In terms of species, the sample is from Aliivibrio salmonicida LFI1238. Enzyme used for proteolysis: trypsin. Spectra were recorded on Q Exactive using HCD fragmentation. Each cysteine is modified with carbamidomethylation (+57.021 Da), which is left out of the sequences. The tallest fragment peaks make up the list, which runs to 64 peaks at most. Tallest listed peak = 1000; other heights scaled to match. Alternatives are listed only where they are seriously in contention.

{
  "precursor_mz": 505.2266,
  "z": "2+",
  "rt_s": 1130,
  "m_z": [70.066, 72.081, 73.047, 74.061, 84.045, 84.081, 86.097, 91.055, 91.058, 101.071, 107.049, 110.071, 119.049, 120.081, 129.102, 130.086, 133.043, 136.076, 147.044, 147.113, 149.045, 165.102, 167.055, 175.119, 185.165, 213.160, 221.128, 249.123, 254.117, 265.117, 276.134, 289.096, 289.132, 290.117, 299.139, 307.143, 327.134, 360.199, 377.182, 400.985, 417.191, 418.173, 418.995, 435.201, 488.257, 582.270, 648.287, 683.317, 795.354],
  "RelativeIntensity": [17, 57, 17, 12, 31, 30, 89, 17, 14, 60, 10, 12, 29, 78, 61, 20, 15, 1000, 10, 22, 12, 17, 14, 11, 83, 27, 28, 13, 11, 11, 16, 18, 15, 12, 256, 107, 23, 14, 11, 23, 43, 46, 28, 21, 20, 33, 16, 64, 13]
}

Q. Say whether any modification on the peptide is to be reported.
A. The answer is no.

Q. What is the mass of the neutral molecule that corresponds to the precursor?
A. The neutral mass is 1008.439 Da, from (m/z − 1.00728) × 2.

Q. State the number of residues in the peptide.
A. A total of 7 residues.

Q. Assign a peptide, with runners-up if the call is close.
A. YYTFQCK, confident, 99%

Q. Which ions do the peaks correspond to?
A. 74.061: Imm-T, 84.045: Imm-Q-NH3, 84.081: Imm-K-NH3, 101.071: Imm-Q, 120.081: Imm-F, 129.102: y1-H2O, 130.086: y1-NH3, 133.043: Imm-C(cam), 136.076: Imm-Y, 147.113: y1, 221.128: internal-TF-CO, 249.123: internal-TF, 265.117: internal-YT, 276.134: internal-FQ, 289.096: internal-QC, 289.132: y2-H2O, 290.117: y2-NH3, 299.139: a2, 307.143: y2, 327.134: b2, 377.182: internal-TFQ, 417.191: y3-H2O, 418.173: y3-NH3, 435.201: y3, 582.270: y4, 683.317: y5
Further peaks fit a co-eluting peptide: VLFCQGGAR (2+, m/z 504.26): 175.119: y1, 213.160: b2, 360.199: y4, 488.257: y5, 648.287: y6, 795.354: y7